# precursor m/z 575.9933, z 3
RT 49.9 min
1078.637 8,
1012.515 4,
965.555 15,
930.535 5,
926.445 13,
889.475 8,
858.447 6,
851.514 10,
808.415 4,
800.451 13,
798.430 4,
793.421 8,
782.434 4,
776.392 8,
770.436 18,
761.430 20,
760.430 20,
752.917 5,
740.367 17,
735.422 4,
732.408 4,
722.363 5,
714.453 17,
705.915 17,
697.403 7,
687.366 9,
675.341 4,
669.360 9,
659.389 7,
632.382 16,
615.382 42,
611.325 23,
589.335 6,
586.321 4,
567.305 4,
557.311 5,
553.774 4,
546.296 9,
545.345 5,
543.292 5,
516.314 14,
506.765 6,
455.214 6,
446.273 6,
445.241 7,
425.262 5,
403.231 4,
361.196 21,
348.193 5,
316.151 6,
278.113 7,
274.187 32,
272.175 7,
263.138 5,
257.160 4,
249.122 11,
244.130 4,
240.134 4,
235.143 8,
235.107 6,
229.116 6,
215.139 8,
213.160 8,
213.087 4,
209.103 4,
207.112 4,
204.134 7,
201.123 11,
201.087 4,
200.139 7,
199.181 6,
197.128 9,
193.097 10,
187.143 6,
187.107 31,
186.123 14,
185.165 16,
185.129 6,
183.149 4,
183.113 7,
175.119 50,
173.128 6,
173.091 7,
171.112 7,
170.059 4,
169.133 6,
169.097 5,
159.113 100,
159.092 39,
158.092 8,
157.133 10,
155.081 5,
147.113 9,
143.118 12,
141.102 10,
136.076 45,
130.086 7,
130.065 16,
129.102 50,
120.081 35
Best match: SVEFGKLNHVVLEVR (near certain)
Formula: C78H128N22O22
Intensity explained: 40%
Backbone bonds with an ion: 12 of 14
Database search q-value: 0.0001
Neutral mass: 1724.958 Da
Order not fixed by the main ion series: S1-V2, G5-K6
Peak assignments: y1 (175.119), y2 (274.187), y3 (403.231), y4 (516.314), y5 (615.382), y6 (714.453), y7 (851.514), y8 (965.555), y9 (1078.637), y11²⁺ (632.382), y12²⁺ (705.915), y13²⁺ (770.436), b2 (187.107), b3 (316.151), b9 (1012.515), b9²⁺ (506.765), y1-NH3 (158.092), y2-NH3 (257.160), y12-NH3²⁺ (697.403), b2-H2O (169.097), a2 (159.113), int VL-CO (185.165), int VL (213.160), immonium F (120.081)
Another precursor seems to contribute: KGTADLTLWEGEIHR/3 at m/z 575.97, with b2 (186.123), y3 (425.262), b6 (586.321), y5 (611.325), b7 (687.366), y6 (740.367), b8 (800.451), y7 (926.445)

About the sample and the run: The sample was prepared from Moorella thermoacetica ATCC 39073. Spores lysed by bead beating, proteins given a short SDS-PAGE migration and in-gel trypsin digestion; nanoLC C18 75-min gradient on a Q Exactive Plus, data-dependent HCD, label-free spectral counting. Sample details: strain: ATCC 39073; material: spores; treatment: sporulation at 55 °C; medium: meat liver agar; extract: total spore protein extract. The enzyme used for digestion was trypsin. Acquired on Exactive Plus with HCD.